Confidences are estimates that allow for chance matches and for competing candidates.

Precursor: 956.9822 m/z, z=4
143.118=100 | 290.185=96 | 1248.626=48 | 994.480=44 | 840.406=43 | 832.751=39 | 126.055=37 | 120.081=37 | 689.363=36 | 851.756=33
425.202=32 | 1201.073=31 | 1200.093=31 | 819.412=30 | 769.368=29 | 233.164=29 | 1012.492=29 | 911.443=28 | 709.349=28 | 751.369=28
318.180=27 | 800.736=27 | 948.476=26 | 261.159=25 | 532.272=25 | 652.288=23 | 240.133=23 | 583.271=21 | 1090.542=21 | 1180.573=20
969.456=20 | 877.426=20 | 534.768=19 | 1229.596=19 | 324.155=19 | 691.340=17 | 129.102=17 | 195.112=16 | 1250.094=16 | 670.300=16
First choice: IFPPE[Carbamidomethyl]TSASVAATPPPSTASAPAAVNSSASADKPLSNMK
How sure: 0.20
Lower-ranked matches: [Carbamidomethyl]-IFPPETSASVAATPPPSTASAPAAVNSSASADKPLSNMK, 0.10; something unlisted, 0.70
The peaks do not settle the modification site.
Observed mass: 3823.900 Da
Assignments (best match):
| m/z | ion |
|---|---|
| 120.081 | F immonium |
| 129.102 | y1-H2O |
| 233.164 | a2 |
| 240.133 | int(APA) |
| 261.159 | b2 |
| 689.363 | y6 |
| 832.751 | y26^3+ |
| 969.456 | b9-H2O |
| 1200.093 | y25^2+ |
| 1248.626 | y12 |

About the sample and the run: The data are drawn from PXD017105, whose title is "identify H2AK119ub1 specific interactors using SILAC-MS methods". Species of origin: Homo sapiens. Sample conditions: strain: HEK293T; material: nuclear extract pull-down; extract: mononucleosome pull-down, in-gel digest; bait: H2AK119ub1 mononucleosome and unmodified H2A mononucleosome mixed. The proteins were cleaved with trypsin. Which instrument and fragmentation? Q Exactive and HCD.